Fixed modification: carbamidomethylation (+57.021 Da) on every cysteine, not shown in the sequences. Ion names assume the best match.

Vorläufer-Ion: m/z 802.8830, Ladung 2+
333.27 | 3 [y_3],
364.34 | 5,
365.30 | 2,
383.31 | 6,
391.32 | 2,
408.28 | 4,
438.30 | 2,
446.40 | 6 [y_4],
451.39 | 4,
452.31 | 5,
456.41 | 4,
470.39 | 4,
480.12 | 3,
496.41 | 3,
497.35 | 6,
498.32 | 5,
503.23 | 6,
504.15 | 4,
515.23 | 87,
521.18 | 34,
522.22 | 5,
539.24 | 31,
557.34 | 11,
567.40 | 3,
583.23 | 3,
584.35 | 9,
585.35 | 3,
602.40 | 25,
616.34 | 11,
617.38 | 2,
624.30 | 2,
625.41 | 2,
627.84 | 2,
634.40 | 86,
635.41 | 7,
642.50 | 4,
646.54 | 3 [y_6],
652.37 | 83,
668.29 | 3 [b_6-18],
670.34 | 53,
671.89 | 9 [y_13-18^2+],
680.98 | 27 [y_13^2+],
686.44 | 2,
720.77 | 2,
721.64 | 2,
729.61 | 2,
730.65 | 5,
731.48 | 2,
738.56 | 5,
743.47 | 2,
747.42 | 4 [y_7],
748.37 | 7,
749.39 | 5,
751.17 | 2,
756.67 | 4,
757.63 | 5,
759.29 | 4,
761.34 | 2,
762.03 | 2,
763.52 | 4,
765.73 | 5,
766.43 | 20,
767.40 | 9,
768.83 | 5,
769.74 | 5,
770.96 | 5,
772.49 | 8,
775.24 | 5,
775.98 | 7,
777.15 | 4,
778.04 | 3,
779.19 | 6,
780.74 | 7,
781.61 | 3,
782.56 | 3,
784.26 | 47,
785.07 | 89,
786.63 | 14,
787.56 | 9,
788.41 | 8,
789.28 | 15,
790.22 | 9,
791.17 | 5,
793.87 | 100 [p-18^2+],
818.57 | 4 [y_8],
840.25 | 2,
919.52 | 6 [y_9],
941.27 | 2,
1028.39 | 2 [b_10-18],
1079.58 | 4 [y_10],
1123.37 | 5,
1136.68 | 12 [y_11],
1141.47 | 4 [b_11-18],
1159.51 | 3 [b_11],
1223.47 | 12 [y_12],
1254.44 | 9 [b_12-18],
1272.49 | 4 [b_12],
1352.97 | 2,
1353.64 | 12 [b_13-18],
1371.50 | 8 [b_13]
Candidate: EDHSGCTATSILVSK (confidence 0.99)
PTMs: only the fixed ones
Chemical formula: C65H109N19O26S
Precursor mass error: +0.2 ppm
Intensity explained: 21%
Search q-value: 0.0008
Species: Saccharomyces cerevisiae
Neutral mass: 1603.751 Da
Order not shown by the fragments: E1-D2, S10-I11, S14-K15

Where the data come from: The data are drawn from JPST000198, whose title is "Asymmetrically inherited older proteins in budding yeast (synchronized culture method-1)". The biological material was derived from Saccharomyces cerevisiae. Recorded for this sample: material: daughter cells; treatment: alpha-factor synchronization; time: one cell cycle after G1 release; fraction: fraction 8. Protein cleavage by trypsin. MS instrument: LTQ Orbitrap. Low-resolution MS/MS; allow 0.5 m/z on fragment masses.